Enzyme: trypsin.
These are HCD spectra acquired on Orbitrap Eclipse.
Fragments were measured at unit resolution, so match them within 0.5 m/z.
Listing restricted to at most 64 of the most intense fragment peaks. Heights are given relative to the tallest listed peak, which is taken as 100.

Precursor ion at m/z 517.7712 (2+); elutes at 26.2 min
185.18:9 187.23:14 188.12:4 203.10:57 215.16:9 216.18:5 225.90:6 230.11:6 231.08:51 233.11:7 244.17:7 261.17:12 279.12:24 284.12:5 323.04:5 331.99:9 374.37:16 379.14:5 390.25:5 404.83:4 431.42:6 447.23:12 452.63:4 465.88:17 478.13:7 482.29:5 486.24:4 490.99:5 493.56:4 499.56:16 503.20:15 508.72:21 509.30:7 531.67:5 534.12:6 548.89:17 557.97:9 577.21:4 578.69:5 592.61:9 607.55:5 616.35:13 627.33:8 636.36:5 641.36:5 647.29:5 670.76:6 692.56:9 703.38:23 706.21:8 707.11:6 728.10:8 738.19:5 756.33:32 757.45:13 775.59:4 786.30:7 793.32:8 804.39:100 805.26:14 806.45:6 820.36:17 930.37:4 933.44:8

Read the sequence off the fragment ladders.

The precursor, m/z 517.7712 with charge state 2+, has neutral mass 1033.528 Da.

Starting from water plus a proton (19.018), the y series reads from the C-terminus:
y2 261.17: +242.15 = a gap that fits E + L/I, or K/Q + N (order open)
y3 374.37: +113.20 = L/I
y4 503.20: +128.83 = E
y5 616.35: +113.15 = L/I
y6 703.38: +87.03 = S
y7 804.39: +101.01 = T
y8 933.44: +129.05 = E
MH+ - last y ion: 101.10 = T

b-ion ladder, read starting at the N-terminus, from a single proton (1.007):
b2 231.08: +230.07 = a gap that fits D + D, or E + T, or M + V (order open)
b3 331.99: +100.91 = T

Result: TETSLEL(242.15 Da), incomplete where a mass is shown. I and L are not distinguished.

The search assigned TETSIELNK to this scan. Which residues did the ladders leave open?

NK accounts for the 242.15 gap (calc. 242.138).
Whole peptide: calculated 1033.529 Da, measured 1033.528.

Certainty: 99%
Matched peaks: y2 at 261.17, y3 at 374.37, y4 at 503.20, y5 at 616.35, y6 at 703.38, y7 at 804.39, y8 at 933.44, b2 at 231.08, b3 at 331.99, y2-NH3 at 244.17, y4-NH3 at 486.24, b7-H2O at 756.33, a2 at 203.10, prec-H2O++ at 508.72, b7-H2O isotope at 757.45, y7 isotope at 805.26